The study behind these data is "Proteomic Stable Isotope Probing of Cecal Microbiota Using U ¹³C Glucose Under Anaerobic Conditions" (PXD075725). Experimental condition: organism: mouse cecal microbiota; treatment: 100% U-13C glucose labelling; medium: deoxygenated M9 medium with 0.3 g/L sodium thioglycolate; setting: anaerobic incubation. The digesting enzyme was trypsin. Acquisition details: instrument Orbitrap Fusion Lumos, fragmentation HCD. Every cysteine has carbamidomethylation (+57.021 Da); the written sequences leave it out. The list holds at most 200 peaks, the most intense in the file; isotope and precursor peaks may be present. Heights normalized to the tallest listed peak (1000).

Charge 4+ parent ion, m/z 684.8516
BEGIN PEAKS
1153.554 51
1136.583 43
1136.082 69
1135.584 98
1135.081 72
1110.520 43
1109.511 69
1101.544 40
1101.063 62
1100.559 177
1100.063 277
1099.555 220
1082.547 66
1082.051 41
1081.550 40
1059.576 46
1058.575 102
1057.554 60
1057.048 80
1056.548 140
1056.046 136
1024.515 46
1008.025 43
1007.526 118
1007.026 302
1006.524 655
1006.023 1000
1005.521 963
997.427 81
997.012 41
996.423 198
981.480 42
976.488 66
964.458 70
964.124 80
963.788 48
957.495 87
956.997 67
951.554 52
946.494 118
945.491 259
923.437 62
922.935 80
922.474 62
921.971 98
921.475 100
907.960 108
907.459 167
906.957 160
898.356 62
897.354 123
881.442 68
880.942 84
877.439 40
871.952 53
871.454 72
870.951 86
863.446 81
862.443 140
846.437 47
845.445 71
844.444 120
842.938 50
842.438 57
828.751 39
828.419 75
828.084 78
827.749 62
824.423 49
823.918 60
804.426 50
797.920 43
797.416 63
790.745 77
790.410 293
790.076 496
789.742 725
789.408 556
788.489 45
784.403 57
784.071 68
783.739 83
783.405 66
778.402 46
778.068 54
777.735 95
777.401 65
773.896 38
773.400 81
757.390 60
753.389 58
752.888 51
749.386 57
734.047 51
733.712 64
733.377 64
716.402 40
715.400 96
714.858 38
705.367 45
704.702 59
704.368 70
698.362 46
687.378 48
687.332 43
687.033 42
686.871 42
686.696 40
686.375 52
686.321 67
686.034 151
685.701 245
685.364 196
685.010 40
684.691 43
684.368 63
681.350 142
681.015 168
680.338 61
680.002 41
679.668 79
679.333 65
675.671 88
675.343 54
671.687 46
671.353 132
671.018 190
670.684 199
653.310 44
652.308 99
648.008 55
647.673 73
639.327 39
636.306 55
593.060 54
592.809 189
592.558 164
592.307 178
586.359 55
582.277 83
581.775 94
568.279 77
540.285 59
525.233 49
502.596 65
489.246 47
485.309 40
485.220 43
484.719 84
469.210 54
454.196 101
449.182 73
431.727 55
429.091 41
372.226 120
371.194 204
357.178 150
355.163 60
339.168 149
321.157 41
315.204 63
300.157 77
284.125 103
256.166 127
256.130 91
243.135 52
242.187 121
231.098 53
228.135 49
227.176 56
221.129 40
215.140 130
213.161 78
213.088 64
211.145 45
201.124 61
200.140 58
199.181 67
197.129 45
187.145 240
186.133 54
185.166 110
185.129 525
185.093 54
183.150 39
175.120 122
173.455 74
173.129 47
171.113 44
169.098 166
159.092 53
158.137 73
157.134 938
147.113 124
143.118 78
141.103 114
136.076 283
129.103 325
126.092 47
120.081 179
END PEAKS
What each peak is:
1006.023: y18^2 13C
1005.521: y18^2
157.134: a2
789.742: y22^3 13C
1006.524: y18^2 13C2
789.408: y22^3
185.129: b2
790.076: y22^3 13C2
1007.026: y18^2 13C3
790.410: y22^3 13C3
136.076: immonium Y
1100.063: y20^2 13C
1099.555: y20^2
371.194: b4
670.684: y18^3
671.018: y18^3 13C
120.081: immonium F
1100.559: y20^2 13C2
169.098: internal PA
357.178: internal PAST
862.443: y7
1056.548: y19^2 13C
1056.046: y19^2
671.353: y18^3 13C2
256.166: b3
175.120: y1
141.103: internal PA-CO
284.125: internal ADP
921.475: y16^2
652.308: y5
1135.584: y21^2 13C
921.971: y16^2 13C
256.130: internal PAS
957.495: y17^2 13C
870.951: y15^2
863.446: y7 13C
1057.048: y19^2 13C2
828.084: y23^3 13C
300.157: internal LAD
828.419: y23^3 13C2
158.137: a2 13C
1135.081: y21^2
871.454: y15^2 13C
704.368: y19^3
1136.082: y21^2 13C2
956.997: y17^2
976.488: y8
733.712: y20^3 13C
733.377: y20^3
213.088: internal DP
797.416: y14^2
922.474: y16^2 13C2
1101.063: y20^2 13C3
827.749: y23^3
1057.554: y19^2 13C3
355.163: internal ADPA
704.702: y19^3 13C
200.140: internal IN-CO
431.727: y7^2
185.093: internal DP-CO
186.133: b2 13C
871.952: y15^2 13C2
734.047: y20^3 13C2
228.135: internal IN
489.246: y4
671.687: y18^3 13C3
211.145: internal PL
653.310: y5 13C
1136.583: y21^2 13C3
797.920: y14^2 13C
997.012: y18-NH3^2
877.439: b10-H2O
183.150: internal PL-CO
828.751: y23^3 13C3
Candidate: ALADPASTPATFGRPGHINPLYAQDR (prob. 99%)
Modified residues: none; Calculated monoisotopic mass: 2735.3780 Da; Precursor mass error: -0.2 ppm; Intensity explained: 55%; Backbone bonds with an ion: 16 of 25; Precursor neutral mass: 2735.377 Da